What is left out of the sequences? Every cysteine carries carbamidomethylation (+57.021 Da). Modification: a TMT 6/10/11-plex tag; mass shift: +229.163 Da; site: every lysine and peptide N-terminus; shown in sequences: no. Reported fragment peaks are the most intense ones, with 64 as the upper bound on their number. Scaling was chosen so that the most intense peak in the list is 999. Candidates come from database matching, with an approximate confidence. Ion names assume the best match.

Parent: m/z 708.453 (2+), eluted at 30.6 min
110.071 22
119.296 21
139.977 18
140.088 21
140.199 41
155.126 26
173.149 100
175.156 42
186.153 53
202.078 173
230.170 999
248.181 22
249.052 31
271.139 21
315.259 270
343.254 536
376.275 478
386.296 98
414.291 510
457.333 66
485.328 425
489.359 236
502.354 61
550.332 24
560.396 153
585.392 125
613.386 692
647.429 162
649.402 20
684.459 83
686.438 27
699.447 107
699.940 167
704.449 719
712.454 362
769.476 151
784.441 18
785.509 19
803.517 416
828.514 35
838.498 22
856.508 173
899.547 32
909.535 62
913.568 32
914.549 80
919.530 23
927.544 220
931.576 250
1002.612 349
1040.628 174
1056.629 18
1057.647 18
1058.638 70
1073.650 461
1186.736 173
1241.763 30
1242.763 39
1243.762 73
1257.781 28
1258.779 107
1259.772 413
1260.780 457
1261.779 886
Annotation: cleaved tag at 230.170, AAQ internal at 271.139, a1 at 315.259, b1 at 343.254, y1 at 376.275, a2 at 386.296, b2 at 414.291, a3 at 457.333, b3 at 485.328, y2 at 489.359, y3 at 560.396, a4 at 585.392, b4 at 613.386, y4 at 647.429, a5 at 684.459, y5-H2O at 686.438, prec-H2O++ at 699.447, prec-NH3++ at 699.940, y5 at 704.449, b5 at 712.454, b6 at 769.476, y6-H2O at 785.509, y6 at 803.517, a7 at 828.514, b7-H2O at 838.498, b7 at 856.508, a8 at 899.547, b8-H2O at 909.535, y7-H2O at 913.568, y7-NH3 at 914.549, b8 at 927.544, y7 at 931.576, y8 at 1002.612, b9 at 1040.628, y9-NH3 at 1056.629, y9 at 1073.650
Candidate peptides:
1. LAAQVGSALK - 99%
Mods: only the fixed ones
Molecular formula: C58[13C]8H116N14[15N]2O17
Monoisotopic mass: 1414.8913 Da
Neutral mass: 1414.891 Da
Peptide ends: one end was not made by the enzyme
Stretches of unproven order: none

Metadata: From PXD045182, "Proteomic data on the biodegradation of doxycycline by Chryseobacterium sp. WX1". Origin (species): Chryseobacterium sp. P567. Sample details: strain: WX1; material: cells; time: 24 h; medium: doxycycline degradation medium. The peptides result from digestion with trypsin. MS instrument: Orbitrap Exploris 480 | fragmentation: HCD.